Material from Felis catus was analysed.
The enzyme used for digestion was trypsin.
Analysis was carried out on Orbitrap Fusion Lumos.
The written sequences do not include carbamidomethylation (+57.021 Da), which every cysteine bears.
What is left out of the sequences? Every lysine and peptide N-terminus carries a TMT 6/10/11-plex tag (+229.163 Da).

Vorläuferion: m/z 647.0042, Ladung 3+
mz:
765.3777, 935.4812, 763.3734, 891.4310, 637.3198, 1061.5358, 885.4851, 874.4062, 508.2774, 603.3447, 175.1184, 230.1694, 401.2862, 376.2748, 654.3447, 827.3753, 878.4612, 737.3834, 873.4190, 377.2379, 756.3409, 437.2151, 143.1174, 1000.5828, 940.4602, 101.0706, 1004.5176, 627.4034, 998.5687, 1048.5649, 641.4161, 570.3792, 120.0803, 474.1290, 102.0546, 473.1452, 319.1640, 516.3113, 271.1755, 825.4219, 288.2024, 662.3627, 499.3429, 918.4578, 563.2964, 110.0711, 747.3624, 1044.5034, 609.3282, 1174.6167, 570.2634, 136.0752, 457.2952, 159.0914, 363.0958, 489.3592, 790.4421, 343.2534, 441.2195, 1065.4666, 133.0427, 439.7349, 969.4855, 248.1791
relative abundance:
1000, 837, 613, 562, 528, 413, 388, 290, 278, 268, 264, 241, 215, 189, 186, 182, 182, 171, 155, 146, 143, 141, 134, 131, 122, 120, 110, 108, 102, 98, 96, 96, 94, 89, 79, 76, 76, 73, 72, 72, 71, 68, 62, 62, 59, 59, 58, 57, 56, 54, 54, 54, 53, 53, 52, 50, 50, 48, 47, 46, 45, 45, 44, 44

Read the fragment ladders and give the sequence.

The precursor has m/z 647.0042 and charge 3+, which gives a neutral mass of 1937.991 Da.

The y ions, taken from the C-terminus, build up from water plus a proton (19.018):
y1 175.1184: +156.1006 = R
y2 288.2024: +113.0840 = L/I
y3 401.2862: +113.0838 = L/I
y4 516.3113: +115.0251 = D
y5 603.3447: +87.0334 = S
y6 763.3734: +160.0287 = C(+57.02)
y7 891.4310: +128.0576 = Q
y8 1004.5176: +113.0866 = L/I
y9 1061.5358: +57.0182 = G
y10 1174.6167: +113.0809 = L/I
From the last y ion up to MH+: 764.38 = residues left unassigned

The b series is read from the N-terminus and starts from a proton (1.007):
b1 377.2379: +376.2306 = F with the terminal +229.16
b2 508.2774: +131.0395 = M
b3 637.3198: +129.0424 = E
b4 765.3777: +128.0579 = Q
b5 878.4612: +113.0835 = L/I
b6 935.4812: +57.0200 = G
b7 1048.5649: +113.0837 = L/I

Peptide matched to the spectrum: FMEQLGIQCSDLLR, computed mass 1937.991 Da. The ladders do not distinguish L from I.

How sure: 99%
Peaks accounted for:
- imm(Q), 101.0706
- imm(E), 102.0546
- imm(F), 120.0803
- imm(C(cam)), 133.0427
- y1, 175.1184
- cleaved tag, 230.1694
- y2-NH3, 271.1755
- y2, 288.2024
- int. CSD, 363.0958
- b1, 377.2379
- y3, 401.2862
- y7-H2O^2, 437.2151
- b2, 508.2774
- y4, 516.3113
- y5, 603.3447
- a3, 609.3282
- b3, 637.3198
- a4, 737.3834
- b4-H2O, 747.3624
- y6, 763.3734
- b4, 765.3777
- y7-H2O, 873.4190
- y7-NH3, 874.4062
- b5, 878.4612
- y7, 891.4310
- b6-NH3, 918.4578
- b6, 935.4812
- y8, 1004.5176
- y9-NH3, 1044.5034
- b7, 1048.5649
- y9, 1061.5358
- y10, 1174.6167
Looks chimeric with: INLAEDILAWEHER, charge 3, m/z 646.68; its peaks: y3 441.2195, b2 457.2952, y4 570.2634, b3 570.3792, b4 641.4161, y5 756.3409, y6 827.3753, b6 885.4851, y7 940.4602, b7 998.5687